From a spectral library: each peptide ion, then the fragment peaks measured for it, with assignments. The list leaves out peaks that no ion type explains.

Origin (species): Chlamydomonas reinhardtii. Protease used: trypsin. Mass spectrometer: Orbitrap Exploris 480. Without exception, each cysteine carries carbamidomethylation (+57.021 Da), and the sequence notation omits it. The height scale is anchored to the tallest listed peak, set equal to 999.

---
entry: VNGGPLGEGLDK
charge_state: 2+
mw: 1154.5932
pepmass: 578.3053
Mz: [155.082, 183.150, 197.092, 211.144, 212.103, 244.093, 244.129, 254.114, 262.140, 268.166, 286.140, 311.135, 375.224, 408.188, 414.727, 432.246, 443.238, 521.272, 543.278, 561.288, 600.299, 618.310, 731.394, 828.448, 885.469, 942.489]
rel_int: [81, 203, 307, 45, 31, 32, 19, 463, 157, 43, 25, 389, 19, 312, 314, 189, 75, 67, 24, 138, 26, 999, 227, 358, 80, 63]
ion: ["internal GP", "internal PL-CO", "b2-NH3", "internal PL", "internal GGP", "internal GEG", "y2-H2O", "b3-NH3", "y2", "internal GPL", "internal GLD", "b4-NH3", "y3", "b5-NH3", "y8 2+", "y4", "y9 2+", "b6-NH3", "y5-H2O", "y5", "y6-H2O", "y6", "y7", "y8", "y9", "y10"]
Conf.: firm

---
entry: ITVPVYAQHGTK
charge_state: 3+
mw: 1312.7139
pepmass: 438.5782
Mz: [147.113, 187.145, 197.129, 215.139, 442.243, 500.764, 641.336, 804.403, 903.470, 1000.514]
rel_int: [310, 296, 999, 186, 132, 521, 211, 939, 363, 215]
ion: ["y1", "a2", "b2-H2O", "b2", "y4", "y9 2+", "y6", "y7", "y8", "y9"]
Conf.: firm